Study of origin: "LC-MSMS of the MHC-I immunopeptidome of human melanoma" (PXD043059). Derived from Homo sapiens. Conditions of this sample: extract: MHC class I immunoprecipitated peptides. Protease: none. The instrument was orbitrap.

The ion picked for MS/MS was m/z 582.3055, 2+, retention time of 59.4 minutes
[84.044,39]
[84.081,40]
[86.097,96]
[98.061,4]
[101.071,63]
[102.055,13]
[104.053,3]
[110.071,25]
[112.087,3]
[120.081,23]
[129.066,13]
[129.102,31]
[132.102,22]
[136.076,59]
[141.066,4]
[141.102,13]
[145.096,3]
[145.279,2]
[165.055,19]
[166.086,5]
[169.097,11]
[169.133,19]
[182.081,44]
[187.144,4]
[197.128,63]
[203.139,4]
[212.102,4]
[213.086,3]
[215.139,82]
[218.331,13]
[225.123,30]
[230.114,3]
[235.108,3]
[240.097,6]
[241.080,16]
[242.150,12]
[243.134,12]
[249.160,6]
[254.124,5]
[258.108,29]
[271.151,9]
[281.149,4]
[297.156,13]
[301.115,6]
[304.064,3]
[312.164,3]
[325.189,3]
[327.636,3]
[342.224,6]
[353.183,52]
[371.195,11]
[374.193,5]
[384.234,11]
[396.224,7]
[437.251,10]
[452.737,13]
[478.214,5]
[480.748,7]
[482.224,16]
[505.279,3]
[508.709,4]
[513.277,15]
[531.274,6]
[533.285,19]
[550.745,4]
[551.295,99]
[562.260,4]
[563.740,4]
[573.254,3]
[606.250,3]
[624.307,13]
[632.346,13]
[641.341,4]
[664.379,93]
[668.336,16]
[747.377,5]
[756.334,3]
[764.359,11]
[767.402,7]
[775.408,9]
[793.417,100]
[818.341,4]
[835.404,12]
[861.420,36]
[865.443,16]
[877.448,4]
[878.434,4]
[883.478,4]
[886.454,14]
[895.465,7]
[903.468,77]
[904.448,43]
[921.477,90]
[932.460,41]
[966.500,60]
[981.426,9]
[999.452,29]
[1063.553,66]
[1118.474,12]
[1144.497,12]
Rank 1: ELQEINRVY
ID confidence: firm
Competing matches: none
PTMs: none; Elemental formula: C51H82N14O17; Monoisotopic mass: 1162.5982 Da; Precursor mass error: -1.5 ppm; Cleavages seen: 7 of 8; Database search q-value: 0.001; Measured neutral mass: 1162.596 Da
Peak identities: 182.08 [y1], 281.15 [y2], 437.25 [y3], 551.30 [y4], 664.38 [y5], 793.42 [y6], 921.48 [y7], 243.13 [b2], 371.20 [b3], 533.29 [y4-H2O], 775.41 [y6-H2O], 903.47 [y7-H2O], 904.45 [y7-NH3], 452.74 [y7-NH3++], 225.12 [b2-H2O], 353.18 [b3-H2O], 482.22 [b4-H2O], 865.44 [b7-H2O], 102.06 [a1], 215.14 [a2], 230.11 [int(QE-CO)], 240.10 [int(QE-H2O)], 242.15 [int(LQ)], 258.11 [int(QE)], 271.15 [int(NR)], 384.23 [int(INR)], 513.28 [int(EINR)], 84.04 [immonium E-H2O], 86.10 [immonium L/I], 101.07 [immonium Q], 112.09 [immonium R-NH3], 136.08 [immonium Y]